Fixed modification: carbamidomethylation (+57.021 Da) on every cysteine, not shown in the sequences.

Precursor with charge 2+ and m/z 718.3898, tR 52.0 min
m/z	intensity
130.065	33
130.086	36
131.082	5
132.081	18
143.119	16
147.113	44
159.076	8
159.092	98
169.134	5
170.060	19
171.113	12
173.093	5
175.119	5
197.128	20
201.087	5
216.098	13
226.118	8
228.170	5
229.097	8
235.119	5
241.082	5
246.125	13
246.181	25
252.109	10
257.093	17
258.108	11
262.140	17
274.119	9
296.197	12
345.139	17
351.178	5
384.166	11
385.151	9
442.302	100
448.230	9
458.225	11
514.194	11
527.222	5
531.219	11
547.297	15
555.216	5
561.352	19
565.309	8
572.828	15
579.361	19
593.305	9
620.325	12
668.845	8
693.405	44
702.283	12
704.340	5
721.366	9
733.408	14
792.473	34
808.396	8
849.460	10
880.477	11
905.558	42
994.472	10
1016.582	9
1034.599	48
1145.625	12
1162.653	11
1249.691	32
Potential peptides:
1) WSQELVNHPVVK 99%
Modifications: none | Precursor mass error: +2.2 ppm | Bonds covered: 10 of 11 | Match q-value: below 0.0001 | Protein's organism: Cajanus cajan
Ion assignments: [(130.086, "y1-17"), (147.113, "y1"), (159.092, "W immonium"), (169.134, "internal PV-28"), (197.128, "internal PV"), (216.098, "internal SQ"), (228.170, "y2-18"), (235.119, "internal HP"), (246.125, "a2"), (246.181, "y2"), (252.109, "internal NH"), (258.108, "internal QE"), (274.119, "b2"), (296.197, "internal PVV"), (345.139, "internal SQE"), (351.178, "internal VNH"), (384.166, "b3-18"), (385.151, "b3-17"), (442.302, "y4"), (448.230, "internal VNHP"), (458.225, "internal SQEL"), (514.194, "b4-17"), (531.219, "b4"), (572.828, "y10-18(2+)"), (579.361, "y5"), (693.405, "y6"), (792.473, "y7"), (905.558, "y8"), (994.472, "b8"), (1016.582, "y9-18"), (1034.599, "y9"), (1145.625, "y10-17"), (1162.653, "y10"), (1249.691, "y11")]
Likely co-fragmented peptide: SADGSHFLTGSLDK, 2+, precursor 717.85. Ions: b2 159.076, y2 262.140, b6 555.216, y6 620.325, b7 702.283, y7 733.408, y8 880.477

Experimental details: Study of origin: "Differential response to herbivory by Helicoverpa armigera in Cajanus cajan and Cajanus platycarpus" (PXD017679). This sample is of Cajanus cajan origin. Conditions of this sample: material: leaf. Proteins were subjected to digestion with trypsin. The spectra were recorded on Q Exactive HF.